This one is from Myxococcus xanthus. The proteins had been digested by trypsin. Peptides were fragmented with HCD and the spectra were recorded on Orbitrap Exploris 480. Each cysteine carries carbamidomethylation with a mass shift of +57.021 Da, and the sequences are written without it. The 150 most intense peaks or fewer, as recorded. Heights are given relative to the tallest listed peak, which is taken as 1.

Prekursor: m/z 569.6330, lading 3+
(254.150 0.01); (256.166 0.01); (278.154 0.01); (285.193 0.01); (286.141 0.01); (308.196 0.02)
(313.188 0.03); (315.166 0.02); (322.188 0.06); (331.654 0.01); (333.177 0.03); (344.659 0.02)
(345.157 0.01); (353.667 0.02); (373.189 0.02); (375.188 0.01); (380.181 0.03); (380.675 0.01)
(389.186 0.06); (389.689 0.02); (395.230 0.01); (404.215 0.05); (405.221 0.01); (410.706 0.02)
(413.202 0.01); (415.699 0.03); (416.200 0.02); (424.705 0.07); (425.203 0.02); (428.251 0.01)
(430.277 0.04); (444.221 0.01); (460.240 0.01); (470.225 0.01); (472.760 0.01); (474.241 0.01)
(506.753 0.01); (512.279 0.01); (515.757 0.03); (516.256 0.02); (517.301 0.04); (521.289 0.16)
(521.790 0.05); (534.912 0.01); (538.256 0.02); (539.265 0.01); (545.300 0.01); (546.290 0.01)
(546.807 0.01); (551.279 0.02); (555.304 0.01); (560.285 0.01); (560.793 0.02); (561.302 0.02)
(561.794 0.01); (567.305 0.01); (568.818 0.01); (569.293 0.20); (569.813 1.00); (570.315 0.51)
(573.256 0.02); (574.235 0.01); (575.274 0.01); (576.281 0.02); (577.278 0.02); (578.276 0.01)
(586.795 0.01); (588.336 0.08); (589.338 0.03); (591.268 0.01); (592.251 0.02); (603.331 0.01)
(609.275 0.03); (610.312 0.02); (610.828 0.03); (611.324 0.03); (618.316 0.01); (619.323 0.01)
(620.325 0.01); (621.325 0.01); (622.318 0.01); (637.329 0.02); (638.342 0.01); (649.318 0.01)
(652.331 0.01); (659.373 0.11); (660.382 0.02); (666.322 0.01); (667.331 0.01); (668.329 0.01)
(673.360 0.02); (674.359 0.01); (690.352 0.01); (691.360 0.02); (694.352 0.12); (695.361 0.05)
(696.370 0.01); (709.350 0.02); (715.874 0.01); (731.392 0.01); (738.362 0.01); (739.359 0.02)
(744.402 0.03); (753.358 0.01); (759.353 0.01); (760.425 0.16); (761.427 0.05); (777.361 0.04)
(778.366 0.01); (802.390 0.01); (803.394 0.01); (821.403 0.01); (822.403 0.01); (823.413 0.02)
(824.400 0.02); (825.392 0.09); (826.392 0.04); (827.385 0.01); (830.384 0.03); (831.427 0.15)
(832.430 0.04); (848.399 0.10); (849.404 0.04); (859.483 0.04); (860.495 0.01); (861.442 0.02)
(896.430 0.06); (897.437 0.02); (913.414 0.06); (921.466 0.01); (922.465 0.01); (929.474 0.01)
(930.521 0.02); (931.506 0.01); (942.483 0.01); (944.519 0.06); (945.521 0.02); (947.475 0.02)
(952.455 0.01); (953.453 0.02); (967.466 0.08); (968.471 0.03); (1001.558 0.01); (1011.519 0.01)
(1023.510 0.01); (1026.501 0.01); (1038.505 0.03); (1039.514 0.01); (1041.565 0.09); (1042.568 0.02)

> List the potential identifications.
QQHGGTPAAVTAALAEGK
ID confidence: confident, 99%
Alternative assignments: none

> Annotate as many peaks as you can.
- y3, 333.177
- y4, 404.215
- y5, 517.301
- y6, 588.336
- y7, 659.373
- y8, 760.425
- y9, 859.483
- y10, 930.521
- y11, 1001.558
- b6, 609.275
- b7++, 353.667
- b8, 777.361
- b8++, 389.186
- b9, 848.399
- b9++, 424.705
- b10, 947.475
- b10++, 474.241
- b12++, 560.285
- b14++, 652.331
- y3-H2O, 315.166
- b6-H2O, 591.268
- b6-NH3, 592.251
- b7-H2O++, 344.659
- b8-H2O, 759.353
- b8-H2O++, 380.181
- b8-NH3++, 380.675
- b9-H2O, 830.384
- b9-H2O++, 415.699
- b10-H2O, 929.474
- b11-H2O++, 515.757
- b12-H2O++, 551.279
- b13-H2O++, 586.795
- internal AAL, 256.166
- b8++ M+1, 389.689
- y4 M+1, 405.221
- b9-H2O++ M+1, 416.200
- b9++ M+1, 425.203
- b11-H2O++ M+1, 516.256
- y6 M+1, 589.338
- y7 M+1, 660.382
- y8 M+1, 761.427
- b8 M+1, 778.366
- b9 M+1, 849.404

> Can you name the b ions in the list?
b6, b7, b8, b9, b10, b12 and b14.

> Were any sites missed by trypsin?
None present.

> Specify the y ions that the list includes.
y3, y4, y5, y6, y7, y8, y9, y10 and y11.

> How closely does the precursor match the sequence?
Theoretical m/z 569.6322; mass error +1.4 ppm.